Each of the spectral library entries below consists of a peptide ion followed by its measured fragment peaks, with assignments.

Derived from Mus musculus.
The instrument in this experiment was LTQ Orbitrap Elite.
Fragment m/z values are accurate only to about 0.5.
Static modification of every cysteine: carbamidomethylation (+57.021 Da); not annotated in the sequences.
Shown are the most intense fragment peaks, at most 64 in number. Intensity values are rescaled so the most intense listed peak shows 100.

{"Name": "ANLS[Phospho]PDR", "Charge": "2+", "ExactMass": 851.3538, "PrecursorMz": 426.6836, "mz_values": [169.0, 175.1, 186.1, 254.6, 271.3, 276.2, 285.1, 290.1, 298.2, 299.2, 300.1, 303.9, 315.1, 334.1, 334.8, 339.1, 340.2, 342.2, 342.9, 347.2, 351.2, 352.3, 354.8, 356.2, 360.3, 361.4, 363.0, 364.2, 366.0, 367.2, 368.2, 369.1, 369.7, 370.7, 382.2, 383.0, 384.4, 386.8, 387.5, 411.8, 414.6, 416.7, 418.0, 419.4, 420.3, 449.0, 456.2, 457.2, 466.1, 489.6, 491.3, 500.5, 510.7, 536.1, 554.1, 555.2, 569.2, 570.2, 582.2, 667.2, 668.2, 678.2, 792.2, 793.2], "intensity_values": [6, 4, 31, 10, 3, 3, 10, 3, 12, 14, 3, 10, 3, 22, 5, 3, 5, 7, 4, 3, 12, 6, 12, 3, 12, 24, 7, 4, 3, 4, 24, 100, 17, 5, 6, 6, 7, 5, 55, 6, 23, 13, 85, 5, 40, 3, 6, 3, 3, 7, 2, 22, 4, 4, 42, 9, 16, 5, 4, 50, 14, 4, 9, 3], "ion": ["b2-NH3", "y1", "b2", "", "", "", "y5-H3PO4(2+)", "y2", "", "b3", "", "", "", "y5(2+)", "", "", "", "", "", "", "", "", "", "", "", "", "", "", "", "", "b4-H3PO4", "", "", "", "", "", "", "", "", "", "", "", "prec-H2O(2+)", "", "", "", "y4-H3PO4", "", "b4", "", "", "", "", "y4-H2O", "y4", "y4 M+1", "y5-H3PO4", "y5-H3PO4 M+1", "", "y5", "y5 M+1", "b6", "", ""]}
How sure: 99%

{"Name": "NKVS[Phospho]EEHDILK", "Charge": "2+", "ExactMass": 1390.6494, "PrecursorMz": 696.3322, "mz_values": [226.2, 243.2, 342.3, 373.3, 515.3, 518.1, 566.2, 574.5, 581.1, 582.1, 583.3, 589.2, 590.7, 604.7, 607.5, 609.4, 615.9, 620.3, 621.3, 621.9, 623.3, 624.1, 624.8, 625.5, 626.4, 629.2, 630.1, 631.0, 631.8, 632.7, 634.4, 636.3, 637.4, 638.1, 638.9, 640.2, 652.3, 681.2, 683.3, 684.2, 684.9, 686.1, 687.0, 687.9, 754.4, 806.5, 878.4, 883.5, 904.3, 921.4, 935.4, 936.4, 952.5, 953.5, 1019.4, 1034.5, 1050.4, 1051.6, 1052.5, 1147.6, 1148.6, 1149.5, 1165.6, 1245.6], "intensity_values": [5, 5, 7, 6, 5, 5, 4, 13, 4, 5, 10, 5, 8, 7, 4, 9, 5, 4, 4, 4, 4, 10, 5, 14, 4, 5, 22, 9, 4, 5, 5, 5, 5, 9, 100, 5, 6, 5, 8, 8, 6, 6, 18, 27, 5, 5, 5, 5, 4, 6, 8, 5, 15, 8, 4, 8, 8, 28, 15, 7, 6, 6, 6, 5], "ion": ["b2-NH3", "", "b3", "y3", "", "", "", "b10-H3PO4(2+)", "", "", "", "", "y10-H3PO4(2+)", "", "y5-H2O", "", "", "b5-H2O", "", "", "", "", "", "y5", "y5 M+1", "", "", "", "", "", "", "", "", "b5", "y10(2+)", "", "", "", "", "", "", "", "", "", "y6", "b7-H3PO4", "", "y7", "b7", "b8-H3PO4", "", "", "y8-H3PO4", "y8-H3PO4 M+1", "b8", "b9-H3PO4", "y8", "y9-H3PO4", "y9-H3PO4 M+1", "b10-H3PO4", "b10-H3PO4 M+1", "y9", "", "b10"]}
How sure: 99%